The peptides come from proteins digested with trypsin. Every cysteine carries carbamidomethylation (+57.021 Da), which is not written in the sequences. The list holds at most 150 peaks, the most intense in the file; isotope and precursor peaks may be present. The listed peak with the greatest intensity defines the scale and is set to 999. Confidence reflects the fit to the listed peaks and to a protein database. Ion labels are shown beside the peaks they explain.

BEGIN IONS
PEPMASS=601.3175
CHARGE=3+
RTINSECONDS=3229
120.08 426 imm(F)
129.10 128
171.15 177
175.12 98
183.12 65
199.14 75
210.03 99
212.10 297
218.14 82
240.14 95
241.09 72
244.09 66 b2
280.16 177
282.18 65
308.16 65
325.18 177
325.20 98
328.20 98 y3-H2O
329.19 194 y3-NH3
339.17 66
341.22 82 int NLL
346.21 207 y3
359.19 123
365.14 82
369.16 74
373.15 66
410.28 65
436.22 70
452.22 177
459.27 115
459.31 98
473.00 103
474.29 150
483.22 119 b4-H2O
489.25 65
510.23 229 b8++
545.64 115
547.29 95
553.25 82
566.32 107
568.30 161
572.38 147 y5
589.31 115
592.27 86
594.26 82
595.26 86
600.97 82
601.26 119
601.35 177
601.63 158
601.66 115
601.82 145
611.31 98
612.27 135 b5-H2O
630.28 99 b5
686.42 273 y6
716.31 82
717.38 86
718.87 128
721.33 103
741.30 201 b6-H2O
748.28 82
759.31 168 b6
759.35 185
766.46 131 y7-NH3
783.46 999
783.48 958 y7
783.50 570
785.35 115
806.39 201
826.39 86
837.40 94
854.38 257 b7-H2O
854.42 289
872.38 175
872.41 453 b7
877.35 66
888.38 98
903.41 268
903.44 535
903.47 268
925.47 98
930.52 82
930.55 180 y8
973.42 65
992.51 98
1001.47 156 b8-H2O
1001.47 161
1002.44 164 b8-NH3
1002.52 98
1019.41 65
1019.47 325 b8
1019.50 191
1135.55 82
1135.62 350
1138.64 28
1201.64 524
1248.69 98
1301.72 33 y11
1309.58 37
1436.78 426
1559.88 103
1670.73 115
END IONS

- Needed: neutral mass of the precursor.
  1800.931 Da, from (m/z − 1.00728) × 3.

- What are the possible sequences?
  1) ENEKEELFPNLLQAK	near certain